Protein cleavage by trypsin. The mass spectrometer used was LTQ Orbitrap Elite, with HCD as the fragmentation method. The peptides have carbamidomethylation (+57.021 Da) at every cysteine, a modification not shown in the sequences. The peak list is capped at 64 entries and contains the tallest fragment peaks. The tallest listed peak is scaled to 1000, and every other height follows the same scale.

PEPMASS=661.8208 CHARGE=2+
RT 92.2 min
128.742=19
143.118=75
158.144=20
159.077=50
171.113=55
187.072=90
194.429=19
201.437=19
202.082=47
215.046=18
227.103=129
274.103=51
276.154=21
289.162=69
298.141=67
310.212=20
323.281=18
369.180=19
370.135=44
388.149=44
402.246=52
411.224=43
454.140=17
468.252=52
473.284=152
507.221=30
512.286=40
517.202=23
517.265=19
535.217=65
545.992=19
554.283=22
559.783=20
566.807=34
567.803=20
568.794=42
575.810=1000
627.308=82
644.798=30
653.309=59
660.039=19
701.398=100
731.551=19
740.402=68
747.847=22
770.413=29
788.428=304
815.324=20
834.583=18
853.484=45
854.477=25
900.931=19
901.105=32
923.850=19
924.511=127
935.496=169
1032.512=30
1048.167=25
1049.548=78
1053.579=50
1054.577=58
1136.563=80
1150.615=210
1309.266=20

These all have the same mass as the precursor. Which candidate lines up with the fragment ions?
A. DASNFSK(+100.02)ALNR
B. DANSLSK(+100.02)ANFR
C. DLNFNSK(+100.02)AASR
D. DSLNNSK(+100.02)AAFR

A, peptide DASNFSK(+100.02)ALNR.

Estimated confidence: very high
Interpreted peaks: [(159.077, "a2"), (187.072, "b2"), (274.103, "b3"), (289.162, "y2"), (370.135, "b4-18"), (388.149, "b4"), (402.246, "y3"), (468.252, "y7^2+"), (473.284, "y4"), (507.221, "a5"), (517.202, "b5-18"), (535.217, "b5"), (559.783, "y9-18^2+"), (568.794, "y9^2+"), (653.309, "precursor-17^2+"), (701.398, "y5"), (770.413, "y6-18"), (788.428, "y6"), (935.496, "y7"), (1032.512, "y8-17"), (1049.548, "y8"), (1136.563, "y9")]